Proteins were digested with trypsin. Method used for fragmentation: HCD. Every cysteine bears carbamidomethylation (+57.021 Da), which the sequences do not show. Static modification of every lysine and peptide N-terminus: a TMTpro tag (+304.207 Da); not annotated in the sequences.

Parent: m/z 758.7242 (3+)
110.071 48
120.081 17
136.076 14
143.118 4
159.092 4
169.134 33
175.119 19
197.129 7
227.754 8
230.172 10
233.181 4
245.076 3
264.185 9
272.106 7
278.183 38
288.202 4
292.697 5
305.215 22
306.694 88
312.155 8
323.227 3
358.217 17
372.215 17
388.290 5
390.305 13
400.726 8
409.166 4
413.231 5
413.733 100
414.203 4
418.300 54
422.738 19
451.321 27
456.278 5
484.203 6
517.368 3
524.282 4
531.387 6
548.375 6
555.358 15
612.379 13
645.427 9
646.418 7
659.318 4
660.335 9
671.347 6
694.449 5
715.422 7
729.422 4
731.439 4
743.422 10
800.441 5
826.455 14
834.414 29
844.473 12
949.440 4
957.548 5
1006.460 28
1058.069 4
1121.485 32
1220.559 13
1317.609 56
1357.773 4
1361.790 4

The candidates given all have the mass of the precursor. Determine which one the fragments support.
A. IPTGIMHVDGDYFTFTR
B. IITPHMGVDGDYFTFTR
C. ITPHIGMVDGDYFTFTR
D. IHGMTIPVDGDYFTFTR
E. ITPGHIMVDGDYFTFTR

D = IHGMTIPVDGDYFTFTR. Matched b and y ions: 9 for A, 10 for B, 9 for C, 20 for D and 9 for E.

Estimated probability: 99%
Fragment matches: H immonium (110.071) | F immonium (120.081) | Y immonium (136.076) | internal PV-CO (169.134) | y1 (175.119) | internal PV (197.129) | b2^2 (278.183) | tag ion (305.215) | b3^2 (306.694) | internal PVD (312.155) | b4^2 (372.215) | a1 (390.305) | b5-H2O^2 (413.733) | b1 (418.300) | b5^2 (422.738) | internal PVDGD (484.203) | y4 (524.282) | b2 (555.358) | b3 (612.379) | y11^2 (659.318) | y5 (671.347) | a4 (715.422) | b4 (743.422) | b5-H2O (826.455) | y6 (834.414) | b5 (844.473) | y7 (949.440) | b6 (957.548) | y8 (1006.460) | y9 (1121.485) | y10 (1220.559) | y11 (1317.609)